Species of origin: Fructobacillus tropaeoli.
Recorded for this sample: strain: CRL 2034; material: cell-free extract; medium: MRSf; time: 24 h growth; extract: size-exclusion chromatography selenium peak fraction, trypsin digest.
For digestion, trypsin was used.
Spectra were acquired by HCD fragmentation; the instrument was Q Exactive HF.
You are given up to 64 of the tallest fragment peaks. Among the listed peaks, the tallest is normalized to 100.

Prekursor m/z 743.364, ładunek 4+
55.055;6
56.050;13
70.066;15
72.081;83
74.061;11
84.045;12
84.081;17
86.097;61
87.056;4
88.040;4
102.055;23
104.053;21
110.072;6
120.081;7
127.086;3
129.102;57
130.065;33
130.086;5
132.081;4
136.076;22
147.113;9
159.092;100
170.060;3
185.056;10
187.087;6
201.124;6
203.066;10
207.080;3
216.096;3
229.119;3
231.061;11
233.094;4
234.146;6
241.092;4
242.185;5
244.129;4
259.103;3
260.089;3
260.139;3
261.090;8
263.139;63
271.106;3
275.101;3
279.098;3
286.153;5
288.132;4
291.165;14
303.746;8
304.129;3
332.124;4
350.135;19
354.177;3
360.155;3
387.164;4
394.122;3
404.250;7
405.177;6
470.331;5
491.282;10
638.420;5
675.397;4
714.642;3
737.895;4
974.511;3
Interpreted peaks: imm. P (70.07), imm. V (72.08), y1^2+ (74.06), imm. E-H2O (84.05), imm. K-NH3 (84.08), imm. L/I (86.10), imm. N (87.06), a1 (88.04), imm. E (102.06), imm. M (104.05), y1-H2O (129.10), y1-NH3 (130.09), imm. Y (136.08), y1 (147.11), imm. W (159.09), internal SI (201.12), a2 (203.07), internal TN (216.10), internal EV (229.12), b2 (231.06), internal TM (233.09), y2 (234.15), internal NGS-H2O (241.09), internal KL (242.19), internal DK (244.13), internal NGS (259.10), internal WT-CO (260.14), internal ME (261.09), internal DY (279.10), internal VW (286.15), internal WT (288.13), y3 (291.17), internal MEV (360.16), b3 (394.12), y4 (404.25), y5 (491.28), y7 (675.40), y10 (974.51)
Assignment: DDYDKLTMEVWTNGSIKPSDALSLGSK
P(correct): 90%
Runners-up: none
Calculated mass: 2969.4328 Da
Intensity explained: 71%
Species: Fructobacillus tropaeoli
Precursor neutral mass: 2969.427 Da
Order not fixed by the main ion series: D4-K17, P18-D20, A21-L22